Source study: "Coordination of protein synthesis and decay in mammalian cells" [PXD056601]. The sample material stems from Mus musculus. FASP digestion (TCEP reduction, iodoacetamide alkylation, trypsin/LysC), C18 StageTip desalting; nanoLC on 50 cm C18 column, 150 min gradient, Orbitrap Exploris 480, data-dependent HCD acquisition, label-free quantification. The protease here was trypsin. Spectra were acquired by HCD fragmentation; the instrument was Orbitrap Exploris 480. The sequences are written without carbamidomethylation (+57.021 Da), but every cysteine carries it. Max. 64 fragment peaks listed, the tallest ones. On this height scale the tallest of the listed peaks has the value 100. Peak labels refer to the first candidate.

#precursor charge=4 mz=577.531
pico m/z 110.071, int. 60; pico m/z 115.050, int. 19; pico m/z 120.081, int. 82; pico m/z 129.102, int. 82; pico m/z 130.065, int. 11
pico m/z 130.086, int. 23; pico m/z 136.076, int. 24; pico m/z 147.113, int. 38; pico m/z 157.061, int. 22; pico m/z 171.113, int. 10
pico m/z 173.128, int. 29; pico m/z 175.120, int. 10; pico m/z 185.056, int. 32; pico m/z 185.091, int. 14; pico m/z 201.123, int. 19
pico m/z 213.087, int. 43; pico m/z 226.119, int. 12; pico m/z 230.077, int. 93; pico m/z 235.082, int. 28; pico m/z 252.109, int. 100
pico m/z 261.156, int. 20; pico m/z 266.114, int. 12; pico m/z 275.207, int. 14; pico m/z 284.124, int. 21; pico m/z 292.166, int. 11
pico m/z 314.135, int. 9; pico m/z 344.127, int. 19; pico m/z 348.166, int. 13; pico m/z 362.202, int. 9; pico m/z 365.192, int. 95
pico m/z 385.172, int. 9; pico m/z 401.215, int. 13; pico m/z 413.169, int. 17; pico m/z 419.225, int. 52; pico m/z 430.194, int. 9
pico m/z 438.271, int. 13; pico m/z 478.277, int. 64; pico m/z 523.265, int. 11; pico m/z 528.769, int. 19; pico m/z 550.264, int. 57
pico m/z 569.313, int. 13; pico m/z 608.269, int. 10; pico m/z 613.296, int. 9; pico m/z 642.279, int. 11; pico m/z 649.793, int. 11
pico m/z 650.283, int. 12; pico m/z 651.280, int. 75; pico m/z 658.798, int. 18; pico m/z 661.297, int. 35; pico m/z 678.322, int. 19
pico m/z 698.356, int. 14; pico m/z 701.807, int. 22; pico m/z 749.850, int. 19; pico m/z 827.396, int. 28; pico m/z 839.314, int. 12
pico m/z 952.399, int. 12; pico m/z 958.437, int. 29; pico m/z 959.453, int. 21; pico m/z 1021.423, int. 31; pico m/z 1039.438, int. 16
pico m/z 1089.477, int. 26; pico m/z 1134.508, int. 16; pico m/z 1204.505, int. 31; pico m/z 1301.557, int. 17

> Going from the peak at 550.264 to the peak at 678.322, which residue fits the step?
The gap is 128.058, which matches glutamine (Q), residue mass 128.059.

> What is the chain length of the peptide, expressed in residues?
It contains 20 residues.

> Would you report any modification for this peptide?
Nope.

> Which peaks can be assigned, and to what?
y1 +K 147.113, y2 +N 261.156, y3 +T 362.202, y4 +G 419.225, y5 +M 550.264, y6 +Q 678.322, b2 +NH 252.109, b3 +I 365.192, b4 +L 478.277, b10 2+ 608.269, b11 2+ +T 658.798, y1-H2O 129.102, y1-NH3 130.086, y4-H2O 401.215, y6-NH3 661.297, b2-NH3 235.082, b3-NH3 348.166, b11-H2O 2+ 649.793, b11-NH3 2+ 650.283, b13-H2O 2+ 749.850, int. PMD 344.127, imm. H 110.071

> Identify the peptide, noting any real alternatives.
NHILPPMDHCTISLQMGTNK
How sure: 99%
Other possibilities: none in contention

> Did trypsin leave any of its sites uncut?
No missed sites.

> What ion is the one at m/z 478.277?
m/z 478.277 is b4: the first 4 residues (NHIL), charge 1+.

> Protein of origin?
Calponin-2 (Cnn2, Q08093), residues 195 to 214.